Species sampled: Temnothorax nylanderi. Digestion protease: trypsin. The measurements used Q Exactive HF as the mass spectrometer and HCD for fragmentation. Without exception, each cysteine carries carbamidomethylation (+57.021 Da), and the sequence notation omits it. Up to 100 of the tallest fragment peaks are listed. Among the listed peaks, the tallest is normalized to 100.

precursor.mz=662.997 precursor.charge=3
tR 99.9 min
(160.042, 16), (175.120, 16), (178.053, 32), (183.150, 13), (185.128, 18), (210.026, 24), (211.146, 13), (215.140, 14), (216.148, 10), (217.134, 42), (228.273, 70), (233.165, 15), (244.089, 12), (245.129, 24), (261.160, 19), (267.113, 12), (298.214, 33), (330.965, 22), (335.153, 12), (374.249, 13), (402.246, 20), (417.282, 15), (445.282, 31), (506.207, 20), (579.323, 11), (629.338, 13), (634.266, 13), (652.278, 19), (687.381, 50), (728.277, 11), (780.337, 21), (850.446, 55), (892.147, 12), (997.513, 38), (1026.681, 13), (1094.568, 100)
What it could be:
1. FM(+15.99)QTQQLPFYGLDNLR (high, 99%)
Formula: C90H135N23O26S
Calculated monoisotopic mass: 1985.9669 Da
Share of listed intensity explained: 51%
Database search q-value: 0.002
Order taken from the database: F1-Q5, G11-D13, N14-L15
Annotated peaks: [(175.120, "y1+"), (183.150, "int LP-CO"), (211.146, "int LP"), (217.134, "int PF-CO"), (245.129, "int PF"), (402.246, "y3+"), (506.207, "b4-H2O+"), (634.266, "b5-H2O+"), (652.278, "b5+"), (687.381, "y6+"), (780.337, "b6+"), (850.446, "y7+"), (997.513, "y8+"), (1094.568, "y9+")]